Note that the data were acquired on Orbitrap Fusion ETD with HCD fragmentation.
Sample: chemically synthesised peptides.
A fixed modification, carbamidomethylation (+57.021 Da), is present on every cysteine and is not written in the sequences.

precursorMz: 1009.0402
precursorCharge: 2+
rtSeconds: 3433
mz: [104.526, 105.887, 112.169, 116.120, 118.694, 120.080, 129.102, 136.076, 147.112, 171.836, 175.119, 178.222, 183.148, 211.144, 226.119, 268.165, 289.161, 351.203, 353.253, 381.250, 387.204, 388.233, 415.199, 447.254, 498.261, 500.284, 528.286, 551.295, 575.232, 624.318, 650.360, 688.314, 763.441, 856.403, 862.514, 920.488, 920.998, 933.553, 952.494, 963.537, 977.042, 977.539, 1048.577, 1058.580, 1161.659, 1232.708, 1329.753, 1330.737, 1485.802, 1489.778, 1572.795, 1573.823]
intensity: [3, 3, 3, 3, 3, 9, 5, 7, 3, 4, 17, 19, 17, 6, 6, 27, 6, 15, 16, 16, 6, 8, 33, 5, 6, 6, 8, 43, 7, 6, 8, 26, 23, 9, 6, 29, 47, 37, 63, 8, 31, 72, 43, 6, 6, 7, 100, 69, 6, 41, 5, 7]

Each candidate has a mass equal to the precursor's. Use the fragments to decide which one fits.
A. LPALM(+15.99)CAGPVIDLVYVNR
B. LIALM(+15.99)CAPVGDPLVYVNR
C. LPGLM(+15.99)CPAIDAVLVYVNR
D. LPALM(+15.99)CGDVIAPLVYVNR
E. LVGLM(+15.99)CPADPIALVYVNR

LPGLM(+15.99)CPAIDAVLVYVNR, listed as C. Matched b and y ions: 8 for A, 7 for B, 20 for C, 8 for D and 7 for E.

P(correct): 99%
What each peak is: 175.119 -> y1, 289.161 -> y2, 388.233 -> y3, 551.295 -> y4, 650.360 -> y5, 763.441 -> y6, 862.514 -> y7, 933.553 -> y8, 1048.577 -> y9, 1161.659 -> y10, 1232.708 -> y11, 1329.753 -> y12, 1489.778 -> y13, 952.494 -> y17^2+, 211.144 -> b2, 268.165 -> b3, 381.250 -> b4, 528.286 -> b5, 688.314 -> b6, 856.403 -> b8, 920.488 -> y17-CH4SO^2+, 624.318 -> b6-CH4SO, 183.148 -> a2, 353.253 -> a4, 500.284 -> a5, 977.042 -> precursor-CH4SO^2+, 415.199 -> PGLM(+15.99) internal, 575.232 -> PGLM(+15.99)C internal, 136.076 -> Imm-Y, 920.998 -> y17-CH4SO^2+ isotope, 977.539 -> precursor-CH4SO^2+ isotope, 1330.737 -> y12 isotope